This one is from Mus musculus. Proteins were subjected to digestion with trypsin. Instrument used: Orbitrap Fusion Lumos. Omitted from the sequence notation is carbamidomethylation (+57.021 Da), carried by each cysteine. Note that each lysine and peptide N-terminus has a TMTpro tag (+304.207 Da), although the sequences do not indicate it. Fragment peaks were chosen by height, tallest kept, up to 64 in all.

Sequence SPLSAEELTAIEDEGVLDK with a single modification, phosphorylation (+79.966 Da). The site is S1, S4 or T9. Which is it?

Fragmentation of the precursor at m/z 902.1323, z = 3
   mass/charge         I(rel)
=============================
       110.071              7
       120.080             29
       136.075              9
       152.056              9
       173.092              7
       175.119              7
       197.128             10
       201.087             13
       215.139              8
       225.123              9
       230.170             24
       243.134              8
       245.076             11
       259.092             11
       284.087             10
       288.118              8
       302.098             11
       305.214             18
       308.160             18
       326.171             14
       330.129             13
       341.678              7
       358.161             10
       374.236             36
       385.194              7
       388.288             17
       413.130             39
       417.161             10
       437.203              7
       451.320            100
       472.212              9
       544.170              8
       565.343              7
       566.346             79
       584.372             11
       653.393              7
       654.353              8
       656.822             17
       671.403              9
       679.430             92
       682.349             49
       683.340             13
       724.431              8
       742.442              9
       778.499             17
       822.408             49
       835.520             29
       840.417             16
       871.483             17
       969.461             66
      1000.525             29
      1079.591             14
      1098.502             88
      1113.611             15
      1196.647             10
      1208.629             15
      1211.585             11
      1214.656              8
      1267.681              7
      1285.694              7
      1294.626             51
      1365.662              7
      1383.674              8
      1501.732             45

The assignment to S1 agrees with b1 at 472.212 and b3 at 682.349, while the assignment to S4 does not. Agreement with b3 at 682.349, b6 at 969.461 and b7 at 1098.502 is found for S1 but not for T9. The location is S1: S[+79.9663]PLSAEELTAIEDEGVLDK.

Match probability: 99%
Explained peaks: y1 451.320; y3 679.430; b7 1098.502; y2 566.346; b6 969.461; b9-H2O 1294.626; b5-H2O 822.408; b3 682.349; y5 835.520; b7-H3PO4 1000.525; cleaved tag 305.214; y4 778.499; b6-H3PO4 871.483; b5 840.417; y8 1208.629; b8-H3PO4 1113.611; y7 1079.591; int AE 201.087; int AEE 330.129; int EE 259.092; int ED 245.076; int DEG 302.098; b3-H3PO4 584.372; b8 1211.585; int DEG-H2O 284.087; int SAEE 417.161; int LT-H2O 197.128; int IED 358.161; int EL-H2O 225.123; b5-H3PO4 742.442; b4-H3PO4 671.403; b1 472.212; b10 1383.674; a3 654.353; int SAE 288.118; b9-H3PO4 1214.656; int EL 243.134; int LT 215.139; int TA 173.092; b10-H2O 1365.662; b10-H3PO4 1285.694